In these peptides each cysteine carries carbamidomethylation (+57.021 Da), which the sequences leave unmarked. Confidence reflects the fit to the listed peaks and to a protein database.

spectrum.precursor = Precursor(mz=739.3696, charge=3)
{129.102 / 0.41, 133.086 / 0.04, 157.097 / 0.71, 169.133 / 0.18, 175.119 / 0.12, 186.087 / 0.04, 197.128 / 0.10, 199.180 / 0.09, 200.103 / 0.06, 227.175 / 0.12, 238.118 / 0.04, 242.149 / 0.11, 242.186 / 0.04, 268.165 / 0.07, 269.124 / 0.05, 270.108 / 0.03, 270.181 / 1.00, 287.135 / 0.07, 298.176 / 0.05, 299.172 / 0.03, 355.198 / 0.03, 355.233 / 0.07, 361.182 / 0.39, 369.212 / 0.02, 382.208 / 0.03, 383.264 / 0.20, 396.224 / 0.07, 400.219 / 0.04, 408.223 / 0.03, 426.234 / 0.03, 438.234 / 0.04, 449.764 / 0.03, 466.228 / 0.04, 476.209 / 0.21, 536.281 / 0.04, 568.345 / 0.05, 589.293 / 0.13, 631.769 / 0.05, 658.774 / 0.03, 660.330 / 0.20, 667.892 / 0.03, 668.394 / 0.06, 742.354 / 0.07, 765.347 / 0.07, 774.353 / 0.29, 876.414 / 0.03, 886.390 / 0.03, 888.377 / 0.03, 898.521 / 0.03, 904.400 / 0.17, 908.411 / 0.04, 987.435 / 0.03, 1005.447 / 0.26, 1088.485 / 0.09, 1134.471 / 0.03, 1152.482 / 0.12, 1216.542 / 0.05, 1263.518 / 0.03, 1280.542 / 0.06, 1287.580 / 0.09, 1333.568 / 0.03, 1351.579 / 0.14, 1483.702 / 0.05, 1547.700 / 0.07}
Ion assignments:
175.119,y1
361.182,y3
476.209,y4
589.293,y5
660.330,y6
904.400,y8
1005.447,y9
1152.482,y10
1280.542,y11
1351.579,y12
1547.700,y14
774.353,y14²⁺
157.097,b1
270.181,b2
383.264,b3
568.345,b5
287.135,y2-NH3
886.390,y8-H2O
987.435,y9-H2O
1088.485,y10-CH4SO
1134.471,y10-H2O
1216.542,y11-CH4SO
1263.518,y11-NH3
631.769,y11-H2O²⁺
1287.580,y12-CH4SO
1333.568,y12-H2O
1483.702,y14-CH4SO
742.354,y14-CH4SO²⁺
765.347,y14-H2O²⁺
908.411,y17-H2O²⁺
129.102,a1
242.186,a2
169.133,internal PV-CO
186.087,internal QG
197.128,internal PV
199.180,internal LL-CO
200.103,internal AQ
227.175,internal LL
242.149,internal LQ
268.165,internal PVA
298.176,internal TPV
299.172,internal LQG
355.198,internal GTPV
355.233,internal LLQ
369.212,internal TPVA
396.224,internal PVAQ
400.219,internal LQGT
Top hit: (carb)-ILLQGTPVAQM(ox)TEDAIDGER
Probability: 90%
Modified residues: carbamylation on the N-terminus and oxidation on M11 | Formula: C92H154N26O35S | Share of listed intensity explained: 91% | Bond coverage: 15 of 19 | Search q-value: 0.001 | Organism: Bos taurus | Precursor neutral mass: 2215.087 Da

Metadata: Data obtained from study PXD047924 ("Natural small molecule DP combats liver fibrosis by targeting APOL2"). The sample under study is from Homo sapiens. Conditions of this sample: strain: LX-2; material: hepatic stellate cells (live-cell labeling); comparison: 20 µM DP-PT probe versus 20 µM DP-PT probe plus 100 µM DP. The proteins were cleaved with trypsin. Which instrument and fragmentation? Q Exactive and HCD.